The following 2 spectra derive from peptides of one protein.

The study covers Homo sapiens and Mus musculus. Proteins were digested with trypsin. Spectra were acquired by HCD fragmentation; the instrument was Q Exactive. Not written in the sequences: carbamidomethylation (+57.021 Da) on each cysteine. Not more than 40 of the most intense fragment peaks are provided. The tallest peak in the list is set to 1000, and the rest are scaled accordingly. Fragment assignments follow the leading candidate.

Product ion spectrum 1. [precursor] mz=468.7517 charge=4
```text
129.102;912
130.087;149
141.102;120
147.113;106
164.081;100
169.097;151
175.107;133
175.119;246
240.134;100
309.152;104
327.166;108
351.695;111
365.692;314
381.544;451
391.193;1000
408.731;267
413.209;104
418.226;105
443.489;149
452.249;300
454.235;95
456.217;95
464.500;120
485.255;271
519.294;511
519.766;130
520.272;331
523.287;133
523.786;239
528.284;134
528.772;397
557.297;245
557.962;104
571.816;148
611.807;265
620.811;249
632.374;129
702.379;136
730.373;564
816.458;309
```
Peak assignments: internal PA-CO (141.102) | internal PA (169.097) | a(2) (175.107) | y(1) (175.119) | internal PAA (240.134) | internal PAAS (327.166) | y(6)-NH3²⁺ (351.695) | b(6)²⁺ (365.692) | y(11)³⁺ (381.544) | y(3) (391.193) | y(7)²⁺ (408.731) | y(15)⁴⁺ (418.226) | y(16)⁴⁺ (443.489) | y(8)²⁺ (452.249) | prec-NH3⁴⁺ (464.500) | b(9)²⁺ (485.255) | y(4) (519.294) | b(10)-H2O²⁺ (519.766) | y(10)²⁺ (523.287) | internal HRPH (528.284) | b(10)²⁺ (528.772) | y(15)³⁺ (557.297) | y(11)²⁺ (571.816) | b(12)-H2O²⁺ (611.807) | b(12)²⁺ (620.811) | y(5) (632.374) | y(6)-NH3 (702.379) | b(6) (730.373) | y(7) (816.458)
Suggested sequence: TTHRPHPAASPSLKSER, 99%

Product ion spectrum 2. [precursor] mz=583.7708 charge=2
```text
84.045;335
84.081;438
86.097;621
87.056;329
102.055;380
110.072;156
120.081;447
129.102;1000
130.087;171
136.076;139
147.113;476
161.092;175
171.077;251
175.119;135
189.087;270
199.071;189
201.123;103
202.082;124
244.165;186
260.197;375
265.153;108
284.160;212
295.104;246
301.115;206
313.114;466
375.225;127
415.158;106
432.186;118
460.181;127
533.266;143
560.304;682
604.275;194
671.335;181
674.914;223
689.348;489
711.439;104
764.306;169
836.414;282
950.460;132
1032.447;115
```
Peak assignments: immonium E-H2O (84.045) | immonium K-NH3 (84.081) | immonium L/I (86.097) | immonium N (87.056) | a(1) (102.055) | immonium F (120.081) | y(1)-H2O (129.102) | y(1)-NH3 (130.087) | y(1) (147.113) | a(2) (189.087) | b(2)-H2O (199.071) | internal SN (202.082) | y(2) (260.197) | internal GQD (301.115) | b(3)-H2O (313.114) | y(3) (375.225) | b(4)-H2O (460.181) | y(5) (560.304) | y(6)-H2O (671.335) | y(6) (689.348) | y(7) (836.414) | y(8) (950.460)
Suggested sequence: ESNFEGQDIK, 99%

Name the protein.
Ankyrin-2 (ANK2, Q01484, Homo sapiens).